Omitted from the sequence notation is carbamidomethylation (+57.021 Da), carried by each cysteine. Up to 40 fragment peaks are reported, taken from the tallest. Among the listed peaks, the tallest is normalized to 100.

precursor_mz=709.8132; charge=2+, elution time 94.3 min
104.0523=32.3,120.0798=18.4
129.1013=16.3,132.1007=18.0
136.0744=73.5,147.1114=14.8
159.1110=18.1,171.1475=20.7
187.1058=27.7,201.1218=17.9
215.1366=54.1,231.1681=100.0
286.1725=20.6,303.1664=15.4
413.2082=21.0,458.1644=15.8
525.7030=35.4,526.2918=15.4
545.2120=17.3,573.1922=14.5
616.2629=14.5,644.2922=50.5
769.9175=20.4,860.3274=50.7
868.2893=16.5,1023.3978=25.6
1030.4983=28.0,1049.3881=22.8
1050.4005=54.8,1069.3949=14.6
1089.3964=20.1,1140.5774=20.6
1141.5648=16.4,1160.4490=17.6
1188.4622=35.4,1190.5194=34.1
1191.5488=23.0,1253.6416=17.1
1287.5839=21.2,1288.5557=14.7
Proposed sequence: MPCAELVREPGC 0.50 or something unlisted 0.50
Neutral mass: 1417.612 Da
Fragment matches: 644.2922 -> y11^2, 1190.5194 -> y10, 104.0523 -> imm M, 1030.4983 -> y9, 1287.5839 -> y11

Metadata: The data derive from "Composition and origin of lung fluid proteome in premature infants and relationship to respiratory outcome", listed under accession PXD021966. The sample was sourced from Homo sapiens. Sample conditions: material: tracheal aspirate; clinical group: intubated premature infant with lung injury. Protein cleavage by trypsin. MS instrument: Q Exactive | fragmentation: HCD.